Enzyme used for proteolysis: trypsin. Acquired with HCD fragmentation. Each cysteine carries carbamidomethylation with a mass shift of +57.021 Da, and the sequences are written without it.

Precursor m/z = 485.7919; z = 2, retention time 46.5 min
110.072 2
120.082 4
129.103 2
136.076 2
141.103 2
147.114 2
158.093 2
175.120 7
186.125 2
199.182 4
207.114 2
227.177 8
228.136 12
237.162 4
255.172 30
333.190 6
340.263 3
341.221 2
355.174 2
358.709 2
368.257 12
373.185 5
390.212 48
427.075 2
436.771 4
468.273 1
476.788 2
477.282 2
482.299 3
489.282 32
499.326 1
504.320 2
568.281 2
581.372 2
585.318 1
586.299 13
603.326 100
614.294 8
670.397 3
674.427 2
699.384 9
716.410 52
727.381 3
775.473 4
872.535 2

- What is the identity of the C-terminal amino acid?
  R (arginine).

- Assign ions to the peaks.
  y1 +R 175.120 | y3 +GT 333.190 | y4 +G 390.212 | y5 +V 489.282 | y6 +N 603.326 | y7 +I 716.410 | y7²⁺ 358.709 | b2 +[Acetyl]-IV 255.172 | b3 +I 368.257 | b4 +N 482.299 | b5 +V 581.372 | y1-NH3 158.093 | y4-NH3 373.185 | y6-H2O 585.318 | y6-NH3 586.299 | y7-NH3 699.384 | b2-H2O 237.162 | a2 227.177 | a3 340.263 | p-H2O²⁺ 476.788 | p-NH3²⁺ 477.282 | int IN 228.136

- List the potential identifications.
  [Acetyl]-IVINVGGTR (near certain)

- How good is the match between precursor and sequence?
  Calc. m/z 485.7876, error +8.8 ppm.

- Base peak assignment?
  What appears at m/z 603.326 is y6, namely the last 6 residues (NVGGTR), charge 1+.

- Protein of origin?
  Voltage-gated potassium channel KCNC1 (KCNC1, P48547), residues 10 to 18.